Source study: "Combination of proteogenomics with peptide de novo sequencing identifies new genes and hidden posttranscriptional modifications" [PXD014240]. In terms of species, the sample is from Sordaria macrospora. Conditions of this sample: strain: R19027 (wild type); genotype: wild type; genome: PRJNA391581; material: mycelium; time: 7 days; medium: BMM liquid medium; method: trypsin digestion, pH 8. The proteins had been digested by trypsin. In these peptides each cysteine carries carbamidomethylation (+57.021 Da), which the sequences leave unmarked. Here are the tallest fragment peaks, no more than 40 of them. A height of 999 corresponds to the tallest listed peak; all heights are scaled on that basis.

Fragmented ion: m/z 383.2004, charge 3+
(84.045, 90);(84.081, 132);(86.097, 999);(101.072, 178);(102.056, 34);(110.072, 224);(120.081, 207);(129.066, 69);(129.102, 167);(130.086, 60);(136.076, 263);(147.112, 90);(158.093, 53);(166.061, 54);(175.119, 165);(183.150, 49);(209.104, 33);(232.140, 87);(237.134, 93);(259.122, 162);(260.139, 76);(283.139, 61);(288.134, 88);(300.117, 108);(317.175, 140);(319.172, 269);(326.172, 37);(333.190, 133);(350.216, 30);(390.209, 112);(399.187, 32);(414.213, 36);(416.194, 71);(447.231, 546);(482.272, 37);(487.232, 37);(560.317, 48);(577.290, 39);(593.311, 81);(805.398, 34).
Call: TWQATIGAGSR, almost certain
Mods: none | Precursor mass error: +1.0 ppm | Matched intensity: 54% | Bond coverage: 8 of 10 | Species: Sordaria macrospora | Stretches of unproven order: T1-W2, G9-S10
What each peak is: 84.045: immonium Q-17, 86.097: immonium L/I, 101.072: immonium Q, 129.066: int(GA), 158.093: y1-17, 175.119: y1, 260.139: a2, 288.134: b2, 319.172: y3, 390.209: y4, 416.194: b3, 447.231: y5, 487.232: b4, 560.317: y6